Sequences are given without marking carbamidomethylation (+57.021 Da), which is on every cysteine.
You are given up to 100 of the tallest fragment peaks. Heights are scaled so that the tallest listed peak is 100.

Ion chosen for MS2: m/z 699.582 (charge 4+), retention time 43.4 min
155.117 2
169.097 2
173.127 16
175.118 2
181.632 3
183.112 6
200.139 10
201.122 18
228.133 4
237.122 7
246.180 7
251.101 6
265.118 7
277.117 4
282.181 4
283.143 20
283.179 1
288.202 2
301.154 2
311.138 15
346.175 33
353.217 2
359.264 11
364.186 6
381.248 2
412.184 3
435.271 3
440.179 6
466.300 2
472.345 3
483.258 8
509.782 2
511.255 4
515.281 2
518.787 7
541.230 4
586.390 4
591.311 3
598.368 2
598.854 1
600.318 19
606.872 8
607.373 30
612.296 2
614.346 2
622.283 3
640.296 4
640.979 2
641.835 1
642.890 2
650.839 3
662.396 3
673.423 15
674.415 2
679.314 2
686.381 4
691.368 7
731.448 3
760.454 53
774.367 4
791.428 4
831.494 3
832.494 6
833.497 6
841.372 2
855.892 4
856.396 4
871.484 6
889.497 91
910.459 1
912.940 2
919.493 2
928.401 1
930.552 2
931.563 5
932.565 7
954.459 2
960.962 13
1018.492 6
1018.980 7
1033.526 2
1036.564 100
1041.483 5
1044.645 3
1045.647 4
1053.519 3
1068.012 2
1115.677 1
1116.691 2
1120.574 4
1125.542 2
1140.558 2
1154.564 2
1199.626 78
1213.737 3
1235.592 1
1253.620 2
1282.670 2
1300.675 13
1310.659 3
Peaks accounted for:
y16²⁺: 960.962
a2: 200.139
y17²⁺: 1018.492
y14²⁺ M+1: 856.396
y13²⁺: 774.367
b2: 228.133
y14²⁺: 855.892
y6: 686.381
y16³⁺: 640.979
y18²⁺: 1068.012
y17³⁺: 679.314
y1: 175.118
y8: 910.459
Call: NLSTMNVDPLYSSYHYSHPTLAER
Reliability: high
Formula: C123H183N33O40S; Explained intensity: 7%; Backbone bonds with an ion: 9 of 23; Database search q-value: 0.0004; Protein: CAAX prenyl protease 1 (STE24, P47154)
Probably co-isolated: VTYFESSNILVK, charge 2, m/z 700.38; its peaks: b2 201.122, y2 246.180, y3 359.264, b3 364.186, y4 472.345, b4 511.255, y5 586.390, b5 640.296, y6 673.423, y7 760.454, y8 889.497, b8 928.401, y9 1036.564, b9 1041.483, b10 1154.564, y10 1199.626, y11 1300.675

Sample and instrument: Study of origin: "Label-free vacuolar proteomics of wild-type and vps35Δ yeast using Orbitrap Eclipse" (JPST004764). The sample was prepared from Saccharomyces cerevisiae. Recorded for this sample: strain: BY4741; material: isolated vacuoles; genotype: vps35 deletion; time: stationary phase. Peptides were produced with trypsin as the protease. The fragmentation method was HCD, and the measurements were made on Orbitrap Eclipse.